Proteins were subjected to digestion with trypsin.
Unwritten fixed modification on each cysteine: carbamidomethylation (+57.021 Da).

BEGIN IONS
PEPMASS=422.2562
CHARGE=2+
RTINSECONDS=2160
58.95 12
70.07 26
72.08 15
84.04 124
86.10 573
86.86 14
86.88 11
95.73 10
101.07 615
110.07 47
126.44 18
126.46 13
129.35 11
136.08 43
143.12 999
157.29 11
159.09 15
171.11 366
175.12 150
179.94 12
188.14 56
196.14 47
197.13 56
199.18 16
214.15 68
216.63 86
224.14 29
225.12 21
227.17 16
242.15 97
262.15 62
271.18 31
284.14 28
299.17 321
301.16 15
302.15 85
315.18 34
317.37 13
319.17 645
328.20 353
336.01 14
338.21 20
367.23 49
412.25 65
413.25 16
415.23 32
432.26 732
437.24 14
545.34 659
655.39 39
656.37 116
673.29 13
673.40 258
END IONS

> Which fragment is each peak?
175.12 is y1, 262.15 is y2, 319.17 is y3, 432.26 is y4, 216.63 is y4++, 545.34 is y5, 673.40 is y6, 171.11 is b2, 299.17 is b3, 412.25 is b4, 301.16 is y3-H2O, 302.15 is y3-NH3, 415.23 is y4-NH3, 655.39 is y6-H2O, 656.37 is y6-NH3, 328.20 is y6-H2O++, 143.12 is a2, 271.18 is a3, 413.25 is precursor-H2O++, 199.18 is internal LL-CO, 214.15 is internal LQ-CO, 227.17 is internal LL, 242.15 is internal LQ, 84.04 is immonium Q-NH3, 86.10 is immonium L/I, 101.07 is immonium Q

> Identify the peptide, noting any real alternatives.
GLQLLGSR (confidence 0.99)

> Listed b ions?
b2, b3 and b4.

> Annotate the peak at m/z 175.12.
m/z 175.12 represents y1, namely the last residue (R), charge 1+.